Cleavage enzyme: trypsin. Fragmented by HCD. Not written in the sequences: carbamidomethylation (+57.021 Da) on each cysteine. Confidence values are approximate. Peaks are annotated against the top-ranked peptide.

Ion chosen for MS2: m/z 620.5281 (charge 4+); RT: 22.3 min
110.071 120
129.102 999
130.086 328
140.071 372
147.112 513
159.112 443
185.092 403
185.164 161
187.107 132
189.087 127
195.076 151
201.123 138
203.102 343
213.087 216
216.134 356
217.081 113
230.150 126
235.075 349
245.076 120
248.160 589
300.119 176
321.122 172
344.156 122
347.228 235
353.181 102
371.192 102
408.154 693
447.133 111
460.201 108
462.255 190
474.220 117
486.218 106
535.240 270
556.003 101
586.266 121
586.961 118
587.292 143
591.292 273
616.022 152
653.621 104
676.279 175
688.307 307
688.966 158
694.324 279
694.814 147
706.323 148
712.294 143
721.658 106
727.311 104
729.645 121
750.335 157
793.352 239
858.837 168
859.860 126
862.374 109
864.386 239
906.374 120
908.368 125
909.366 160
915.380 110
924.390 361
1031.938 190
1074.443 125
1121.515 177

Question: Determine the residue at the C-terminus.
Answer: K (lysine).

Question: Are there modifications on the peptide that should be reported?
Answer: Yes, the following: deamidation on N17.

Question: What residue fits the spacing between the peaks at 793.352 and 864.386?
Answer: Delta = 71.034; match: alanine (A) (residue mass 71.037).

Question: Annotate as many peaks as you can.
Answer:
| m/z | ion |
|---|---|
| 129.102 | y1-H2O |
| 248.160 | y2 |
| 147.112 | y1 |
| 159.112 | int SV-CO |
| 924.390 | y16(2+) |
| 216.134 | int SK |
| 203.102 | a2 |
| 130.086 | y1-NH3 |
| 688.307 | y18(3+) |
| 694.324 | y12(2+) |
| 591.292 | y5 |
| 535.240 | y14(3+) |
| 793.352 | y7 |
| 864.386 | y8 |
| 347.228 | y3 |
| 213.087 | b2-H2O |
| 462.255 | y4 |
| 1031.938 | y18(2+) |
| 1121.515 | y10 |
| 300.119 | b3-H2O |
| 750.335 | y20(3+) |
| 616.022 | p-H2O(4+) |
| 706.323 | y6 |
| 201.123 | int VT |
| 187.107 | int SV |
| 189.087 | int TS |
| 230.150 | y2-H2O |
| 859.860 | y15(2+) |
| 1074.443 | b10-H2O |
| 110.071 | Imm-H |
| 245.076 | int ED |
| 474.220 | int KEDT |
| 217.081 | int DT |
| 447.133 | int SN[Deamidated]ED |
| 915.380 | y16-H2O(2+) |
| 460.201 | int SKED |
| 486.218 | b5-H2O |

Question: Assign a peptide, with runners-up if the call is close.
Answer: {"ETSVSKEDTDHEEKASN[Deamidated]EDVTK": "high"}